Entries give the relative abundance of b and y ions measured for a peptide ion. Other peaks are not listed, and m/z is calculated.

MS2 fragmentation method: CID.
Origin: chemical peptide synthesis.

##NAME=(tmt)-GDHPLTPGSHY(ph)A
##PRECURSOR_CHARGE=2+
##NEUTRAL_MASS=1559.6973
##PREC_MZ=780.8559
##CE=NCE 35
ProductMz	norm. int.	Annotation
287.192	0.040	b1
356.129	0.020	y6++
402.219	0.370	b2
406.652	0.070	y7++
425.735	0.020	b6++
463.194	0.020	y8++
470.144	0.120	y3
474.261	0.040	b7++
502.772	0.020	b8++
511.721	0.030	y9++
539.278	0.400	b3
546.288	0.070	b9++
557.176	0.060	y4
614.197	0.210	y5
636.330	0.040	b4
637.764	0.070	y11++
711.250	0.710	y6
736.332	0.570	b11++
749.414	1.000	b5
812.297	0.120	y7
850.462	0.360	b6
925.382	0.030	y8
947.515	0.020	b7
1004.536	0.140	b8
1022.434	0.180	y9
1091.568	0.140	b9
1159.493	0.220	y10
1274.520	0.010	y11

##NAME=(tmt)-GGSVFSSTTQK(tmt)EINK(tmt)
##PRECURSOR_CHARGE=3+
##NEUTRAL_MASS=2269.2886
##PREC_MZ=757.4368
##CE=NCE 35
ProductMz	norm. int.	Annotation
287.192	0.050	b1
344.213	0.040	b2
376.276	0.230	y1
431.245	0.170	b3
490.319	0.340	y2
530.314	0.270	b4
545.355	0.240	y5++
603.403	0.400	y3
609.385	0.150	y6++
659.908	0.190	y7++
677.382	0.230	b5
710.432	0.160	y8++
732.445	0.310	y4
764.414	0.120	b6
769.933	0.290	b11++
797.464	0.270	y10++
834.454	1.000	b12++
851.446	0.080	b7
870.998	0.430	y11++
890.996	0.430	b13++
920.533	0.170	y12++
948.017	0.280	b14++
952.494	0.090	b8
964.049	0.050	y13++
992.559	0.110	y14++
1053.541	0.070	b9
1089.703	0.110	y5
1181.600	0.070	b10
1217.762	0.030	y6
1318.809	0.040	y7
1419.857	0.020	y8
1506.889	0.020	y9
1593.921	0.010	y10
1667.901	0.020	b12
1740.990	0.030	y11

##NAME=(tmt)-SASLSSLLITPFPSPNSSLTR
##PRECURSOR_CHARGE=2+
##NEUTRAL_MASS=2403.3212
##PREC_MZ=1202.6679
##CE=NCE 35
ProductMz	norm. int.	Annotation
388.239	0.040	b2
475.271	0.080	b3
476.283	0.030	y4
563.315	0.020	y5
588.355	0.130	b4
675.387	0.110	b5
677.358	0.010	y6
762.419	0.240	b6
774.410	0.110	y7
861.442	0.020	y8
875.504	0.420	b7
958.495	0.360	y9
988.588	0.900	b8
1101.672	0.920	b9
1105.564	0.060	y10
1303.664	1.000	y12
1416.748	0.360	y13
1446.841	0.120	b12
1529.832	0.290	y14
1630.925	0.030	b14
1642.916	0.100	y15
1729.948	0.110	y16
1816.980	0.130	y17
1930.064	0.030	y18

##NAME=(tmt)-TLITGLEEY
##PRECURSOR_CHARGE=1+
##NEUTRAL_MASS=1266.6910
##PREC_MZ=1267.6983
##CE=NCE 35
ProductMz	norm. int.	Annotation
444.302	0.240	b2
557.386	0.460	b3
658.434	0.340	b4
711.320	0.020	y6
715.455	0.440	b5
824.404	0.010	y7
828.539	0.650	b6
937.488	0.020	y8
957.582	0.940	b7
1086.624	1.000	b8

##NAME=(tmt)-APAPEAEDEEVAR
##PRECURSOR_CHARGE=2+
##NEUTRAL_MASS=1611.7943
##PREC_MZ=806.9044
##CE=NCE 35
ProductMz	norm. int.	Annotation
301.207	0.310	b1
345.224	0.060	y3
398.260	0.030	b2
469.297	0.180	b3
474.267	0.090	y4
572.759	0.140	y10++
603.310	0.480	y5
608.278	0.010	y11++
656.804	0.030	y12++
695.393	0.140	b5
718.337	0.110	y6
766.430	0.050	b6
847.379	0.040	y7
895.472	0.100	b7
918.416	0.200	y8
1010.499	0.380	b8
1047.459	0.030	y9
1139.542	0.090	b9
1144.512	0.270	y10
1215.549	0.040	y11
1268.584	0.100	b10
1312.602	1.000	y12
1367.653	0.030	b11
1438.690	0.050	b12

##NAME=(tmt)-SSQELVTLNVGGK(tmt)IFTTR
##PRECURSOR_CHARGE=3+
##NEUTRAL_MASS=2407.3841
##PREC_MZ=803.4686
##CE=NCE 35
ProductMz	norm. int.	Annotation
317.202	0.111	b1
377.214	0.139	y3
404.234	0.083	b2
497.816	0.056	y6++
524.283	0.194	y4
526.327	0.056	y7++
532.293	0.167	b3
554.837	0.194	y8++
604.372	0.278	y9++
637.367	0.167	y5
661.335	1.000	b4
717.935	0.222	y11++
768.459	1.000	y12++
774.419	0.972	b5
817.993	0.222	y13++
873.488	0.750	b6
874.535	0.722	y14++
886.520	0.444	b13++
939.057	0.250	y15++
943.062	0.278	b14++
974.536	0.333	b7
994.625	0.139	y6
1003.086	0.167	y16++
1016.596	0.361	b15++
1046.602	0.389	y17++
1051.646	0.167	y7
1067.120	0.111	b16++
1087.620	0.167	b8
1108.668	1.000	y8
1117.643	0.667	b17++
1201.663	0.139	b9
1207.736	0.167	y9
1300.731	0.083	b10
1321.779	0.222	y10
1357.752	0.028	b11
1434.863	0.083	y11
1535.911	0.139	y12
1634.979	0.028	y13

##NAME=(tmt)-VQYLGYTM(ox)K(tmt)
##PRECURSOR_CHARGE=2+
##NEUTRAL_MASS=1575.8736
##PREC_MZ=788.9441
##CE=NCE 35
ProductMz	norm. int.	Annotation
329.239	0.420	b1
376.276	0.240	y1
457.297	0.520	b2
523.311	0.110	y2
560.799	0.230	y7++
620.361	0.750	b3
624.359	0.240	y3
733.445	1.000	b4
790.466	0.040	b5
844.444	0.580	y5
953.529	0.390	b6
957.528	0.280	y6
1054.577	0.310	b7
1120.591	0.290	y7
1201.612	0.070	b8
1248.650	0.380	y8

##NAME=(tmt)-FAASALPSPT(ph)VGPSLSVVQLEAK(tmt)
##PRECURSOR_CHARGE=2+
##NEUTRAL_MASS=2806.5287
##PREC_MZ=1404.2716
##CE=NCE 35
ProductMz	norm. int.	Annotation
447.313	0.050	y2
448.276	0.070	b2
519.313	0.110	b3
576.355	0.050	y3
606.345	0.190	b4
677.382	0.440	b5
689.440	0.040	y4
790.466	1.000	b6
817.498	0.080	y5
868.974	0.040	y14++
887.519	0.030	b7
916.567	0.090	y6
917.500	0.030	y15++
961.016	0.110	y16++
974.551	0.220	b8
1009.542	0.030	y17++
1015.635	0.050	y7
1066.084	0.010	y18++
1071.604	0.020	b9
1101.603	0.020	y19++
1102.667	0.120	y8
1145.119	0.020	y20++
1180.637	0.010	y21++
1215.751	0.090	y9
1216.156	0.120	y22++
1252.618	0.030	b10
1302.783	0.020	y10
1351.686	0.040	b11
1456.857	0.580	y12
1555.926	0.210	y13
1705.876	0.010	b15
1736.940	0.130	y14
1833.992	0.070	y15
1921.025	0.370	y16
1991.045	0.010	b18

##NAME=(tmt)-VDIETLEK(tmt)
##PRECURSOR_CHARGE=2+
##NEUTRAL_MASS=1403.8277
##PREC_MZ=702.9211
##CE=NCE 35
ProductMz	norm. int.	Annotation
329.239	0.180	b1
376.276	0.310	y1
444.266	1.000	b2
505.318	0.220	y2
557.350	0.210	b3
618.402	0.170	y3
686.392	0.340	b4
719.450	0.330	y4
787.440	0.120	b5
848.493	0.300	y5
900.524	0.120	b6
961.577	0.770	y6
1029.567	0.320	b7
1076.604	0.380	y7

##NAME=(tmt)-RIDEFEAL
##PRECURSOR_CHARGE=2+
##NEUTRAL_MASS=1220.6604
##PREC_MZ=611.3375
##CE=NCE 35
ProductMz	norm. int.	Annotation
203.139	0.030	y2
372.216	0.140	b4++
386.271	0.040	b1
445.750	0.100	b5++
479.250	0.020	y4
499.355	0.030	b2
510.272	1.000	b6++
545.790	0.790	b7++
614.382	0.020	b3
723.320	0.010	y6
743.425	0.030	b4
836.404	0.050	y7
890.493	0.040	b5
1019.536	0.120	b6
1090.573	0.040	b7

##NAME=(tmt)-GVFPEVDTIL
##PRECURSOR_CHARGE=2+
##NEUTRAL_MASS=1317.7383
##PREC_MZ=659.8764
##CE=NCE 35
ProductMz	norm. int.	Annotation
533.328	0.250	b3
786.424	0.250	y7
858.492	0.250	b6
1074.567	1.000	b8